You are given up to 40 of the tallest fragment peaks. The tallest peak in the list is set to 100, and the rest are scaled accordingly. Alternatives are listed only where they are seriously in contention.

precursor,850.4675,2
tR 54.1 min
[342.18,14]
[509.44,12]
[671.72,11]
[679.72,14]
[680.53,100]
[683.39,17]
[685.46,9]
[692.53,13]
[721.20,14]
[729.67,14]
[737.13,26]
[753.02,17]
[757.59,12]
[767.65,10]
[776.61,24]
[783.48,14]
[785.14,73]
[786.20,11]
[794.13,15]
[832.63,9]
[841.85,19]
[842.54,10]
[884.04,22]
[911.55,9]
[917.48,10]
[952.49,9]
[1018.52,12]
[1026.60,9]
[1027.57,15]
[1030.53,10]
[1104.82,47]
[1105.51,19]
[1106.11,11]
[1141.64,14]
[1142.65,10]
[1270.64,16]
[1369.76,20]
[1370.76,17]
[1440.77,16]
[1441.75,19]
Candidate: SVINQKLKDDEVAQL
Assignment confidence: very high
PTMs: none; Formula: C73H126N20O26; Precursor error: +3.1 ppm; Source protein: L-lactate dehydrogenase B chain (LDHB, P07195); Protein's organism: Homo sapiens; Measured neutral mass: 1698.920 Da; Specificity: one end was not made by the enzyme
Fragment ions: b14++ (785.14), b12 (1369.76), b12 M+1 (1370.76), b13 (1440.77), b11 (1270.64), b7 (783.48), b10 (1141.64), y13++ (757.59), y8 (917.48), b10 M+1 (1142.65), y9 (1030.53), b12++ (685.46), b9 (1026.60), b8 (911.55)

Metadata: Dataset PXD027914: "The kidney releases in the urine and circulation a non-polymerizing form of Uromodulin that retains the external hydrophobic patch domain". Source species: Homo sapiens. Proteins were subjected to digestion with chymotrypsin. Fragmentation by CID. Expect fragment mass errors of up to 0.5 m/z.